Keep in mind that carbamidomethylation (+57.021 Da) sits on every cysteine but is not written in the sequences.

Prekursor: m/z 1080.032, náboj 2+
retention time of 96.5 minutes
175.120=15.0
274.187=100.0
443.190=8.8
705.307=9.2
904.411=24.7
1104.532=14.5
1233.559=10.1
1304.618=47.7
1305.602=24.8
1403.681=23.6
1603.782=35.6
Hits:
- AADAGGISLVAESIGAAGSGDDVR, probable
Modifications: none; Molecular formula: C88H147N27O36; Monoisotopic mass: 2158.0502 Da; Share of listed intensity explained: 92%; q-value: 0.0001; Order not fixed by the main ion series: A1-G6, S8-L9, S13-I14, G15-A17, G18-D22
Identified fragments:
* 274.19 = y2
* 1304.62 = y14
* 1603.78 = y17
* 904.41 = y10
* 1403.68 = y15
* 175.12 = y1
* 1104.53 = y12
* 1233.56 = y13
* 705.31 = y7
* 443.19 = b6

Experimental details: Species: Microbacterium sp. LEw-1055. Digestion of the proteins employed trypsin. Instrument for these spectra: Q Exactive HF.